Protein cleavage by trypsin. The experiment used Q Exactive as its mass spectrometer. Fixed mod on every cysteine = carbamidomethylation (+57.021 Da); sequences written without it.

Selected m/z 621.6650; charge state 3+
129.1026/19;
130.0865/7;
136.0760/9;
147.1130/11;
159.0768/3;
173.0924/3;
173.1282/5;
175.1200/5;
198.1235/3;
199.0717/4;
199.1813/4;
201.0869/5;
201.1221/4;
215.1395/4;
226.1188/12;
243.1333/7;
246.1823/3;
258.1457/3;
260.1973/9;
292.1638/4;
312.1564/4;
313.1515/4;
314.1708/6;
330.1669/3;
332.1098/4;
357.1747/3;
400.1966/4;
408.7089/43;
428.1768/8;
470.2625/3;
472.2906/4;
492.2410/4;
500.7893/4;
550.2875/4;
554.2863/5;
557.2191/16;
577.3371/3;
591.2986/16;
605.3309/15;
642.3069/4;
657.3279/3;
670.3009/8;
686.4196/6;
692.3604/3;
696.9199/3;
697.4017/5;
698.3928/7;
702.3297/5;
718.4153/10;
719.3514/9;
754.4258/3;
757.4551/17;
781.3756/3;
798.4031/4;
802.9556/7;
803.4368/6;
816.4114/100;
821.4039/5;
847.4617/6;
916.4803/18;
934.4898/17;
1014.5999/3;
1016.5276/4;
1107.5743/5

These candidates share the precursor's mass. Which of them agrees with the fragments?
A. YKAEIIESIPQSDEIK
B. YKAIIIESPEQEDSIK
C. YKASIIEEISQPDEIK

Option A.

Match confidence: 0.99
Annotation:
816.4114 → y7
408.7089 → y7^2
129.1026 → y1-18
916.4803 → b8-18
934.4898 → b8
557.2191 → int. PQSDE
591.2986 → y5
605.3309 → b5
226.1188 → int. PQ
147.1130 → y1
718.4153 → b6
260.1973 → y2
719.3514 → y6
136.0760 → Imm-Y
670.3009 → int. PQSDEI
428.1768 → int. PQSD
130.0865 → y1-17
243.1333 → int. EI
847.4617 → b7
314.1708 → int. AEI
173.1282 → int. SI-28
201.0869 → int. AE
702.3297 → y6-17
312.1564 → int. IES-18
201.1221 → int. SI
215.1395 → int. EI-28
332.1098 → int. SDE
798.4031 → y7-18
400.1966 → y7-17^2
1016.5276 → y9
313.1515 → int. PQS
292.1638 → b2
492.2410 → b4
198.1235 → int. PQ-28
173.0924 → int. AE-28
577.3371 → a5
330.1669 → int. IES